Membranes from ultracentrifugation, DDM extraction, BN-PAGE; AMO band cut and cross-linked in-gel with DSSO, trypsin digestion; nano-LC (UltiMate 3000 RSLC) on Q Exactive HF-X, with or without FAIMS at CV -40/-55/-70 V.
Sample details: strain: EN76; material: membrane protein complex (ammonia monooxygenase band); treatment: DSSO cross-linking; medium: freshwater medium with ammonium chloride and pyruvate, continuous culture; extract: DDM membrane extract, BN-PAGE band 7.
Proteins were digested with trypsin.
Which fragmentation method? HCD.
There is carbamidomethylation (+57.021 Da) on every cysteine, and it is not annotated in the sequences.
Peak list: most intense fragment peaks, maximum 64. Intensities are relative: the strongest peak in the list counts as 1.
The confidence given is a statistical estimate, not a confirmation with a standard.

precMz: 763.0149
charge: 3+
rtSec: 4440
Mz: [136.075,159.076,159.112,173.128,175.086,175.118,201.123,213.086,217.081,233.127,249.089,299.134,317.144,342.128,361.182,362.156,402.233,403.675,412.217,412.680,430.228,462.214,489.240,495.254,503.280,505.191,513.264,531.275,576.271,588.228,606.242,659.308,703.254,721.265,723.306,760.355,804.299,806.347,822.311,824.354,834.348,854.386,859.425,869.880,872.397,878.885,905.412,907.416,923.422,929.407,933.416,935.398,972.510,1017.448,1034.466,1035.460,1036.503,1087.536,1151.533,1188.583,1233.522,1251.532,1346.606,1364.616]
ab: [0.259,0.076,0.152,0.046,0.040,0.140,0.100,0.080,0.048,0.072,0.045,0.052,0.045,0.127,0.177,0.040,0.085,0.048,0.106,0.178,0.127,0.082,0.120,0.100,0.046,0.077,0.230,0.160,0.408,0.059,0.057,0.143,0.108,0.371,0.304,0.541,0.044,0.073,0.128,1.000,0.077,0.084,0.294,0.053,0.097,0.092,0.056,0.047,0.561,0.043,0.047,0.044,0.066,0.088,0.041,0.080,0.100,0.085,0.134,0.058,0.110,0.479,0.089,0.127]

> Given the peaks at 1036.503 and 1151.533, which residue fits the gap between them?
Here the gap is 115.030, a match for aspartate (D) with its residue mass of 115.027.

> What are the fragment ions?
m/z 175.118: y1 +R
m/z 361.182: y3 +GE
m/z 489.240: y4 +Q
m/z 576.271: y5 +S
m/z 723.306: y6 +M[+15.9949]
m/z 362.156: y6^2+
m/z 824.354: y7 +T
m/z 412.680: y7^2+
m/z 923.422: y8 +V
m/z 462.214: y8^2+
m/z 1036.503: y9 +I
m/z 1151.533: y10 +D
m/z 878.885: y15^2+
m/z 929.407: y16^2+ +T
m/z 159.076: b2 +TG
m/z 317.144: b4 +TG
m/z 430.228: b5 +L
m/z 531.275: b6 +T
m/z 872.397: b9 +PDE
m/z 1035.460: b10 +Y
m/z 1251.532: b12 +TD
m/z 1364.616: b13 +I
m/z 659.308: y6-CH4SO
m/z 760.355: y7-CH4SO
m/z 806.347: y7-H2O
m/z 403.675: y7-H2O^2+
m/z 859.425: y8-CH4SO
m/z 905.412: y8-H2O
m/z 972.510: y9-CH4SO
m/z 1087.536: y10-CH4SO
m/z 1188.583: y11-CH4SO
m/z 869.880: y15-H2O^2+
m/z 299.134: b4-H2O
m/z 412.217: b5-H2O
m/z 513.264: b6-H2O
m/z 854.386: b9-H2O
m/z 1017.448: b10-H2O
m/z 1233.522: b12-H2O
m/z 1346.606: b13-H2O
m/z 402.233: a5
m/z 503.280: a6
m/z 173.128: int. VT-CO
m/z 201.123: int. VT
m/z 213.086: int. PD
m/z 217.081: int. TD
m/z 249.089: int. TM[+15.9949]
m/z 342.128: int. PDE
m/z 505.191: int. PDEY
m/z 606.242: int. PDEYT
m/z 721.265: int. PDEYTD
m/z 136.075: imm Y

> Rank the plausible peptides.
{"TGTGLTPDEYTDIVTM[+15.9949]SQGER": "99%"}

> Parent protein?
Copper-containing nitrite reductase (NVIE_000600, A0A060HF44), residues 287 to 307.

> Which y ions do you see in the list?
y1, y3, y4, y5, y6, y7, y8, y9, y10, y15 and y16.

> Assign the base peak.
m/z 824.354 is y7: the last 7 residues (TMSQGER), charge 1+.